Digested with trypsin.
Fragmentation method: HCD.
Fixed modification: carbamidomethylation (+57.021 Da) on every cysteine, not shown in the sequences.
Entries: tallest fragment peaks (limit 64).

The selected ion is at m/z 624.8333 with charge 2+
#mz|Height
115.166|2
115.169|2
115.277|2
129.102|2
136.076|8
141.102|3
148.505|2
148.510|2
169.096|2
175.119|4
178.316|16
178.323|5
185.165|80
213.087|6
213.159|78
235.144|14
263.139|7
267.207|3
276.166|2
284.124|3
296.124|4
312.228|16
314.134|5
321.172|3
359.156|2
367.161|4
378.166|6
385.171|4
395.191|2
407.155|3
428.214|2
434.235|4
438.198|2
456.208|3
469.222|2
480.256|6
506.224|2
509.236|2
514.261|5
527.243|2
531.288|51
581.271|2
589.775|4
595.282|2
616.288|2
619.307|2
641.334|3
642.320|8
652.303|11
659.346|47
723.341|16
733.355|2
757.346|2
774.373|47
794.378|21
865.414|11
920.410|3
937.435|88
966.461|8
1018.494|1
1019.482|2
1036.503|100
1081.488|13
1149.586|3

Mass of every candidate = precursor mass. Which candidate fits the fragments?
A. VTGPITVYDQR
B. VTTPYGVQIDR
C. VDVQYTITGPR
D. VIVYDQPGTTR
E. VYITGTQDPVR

VIVYDQPGTTR, choice D. Compare the matched b and y ions: 3 for A, 4 for B, 2 for C, 12 for D and 3 for E.

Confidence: 99%
Identified fragments: 1036.503 is y9, 937.435 is y8, 185.165 is a2, 213.159 is b2, 531.288 is y5, 774.373 is y7, 659.346 is y6, 312.228 is b3, 235.144 is VY-CO internal, 136.076 is Imm-Y, 642.320 is y6-NH3, 263.139 is VY internal, 378.166 is VYD internal, 514.261 is y5-NH3, 175.119 is y1, 434.235 is y4, 641.334 is y6-H2O, 1149.586 is y10, 920.410 is y8-NH3, 407.155 is YDQ internal, 321.172 is y6-H2O 2+, 757.346 is y7-NH3, 506.224 is VYDQ internal, 276.166 is y2, 1019.482 is y9-NH3, 469.222 is y8 2+, 1018.494 is y9-H2O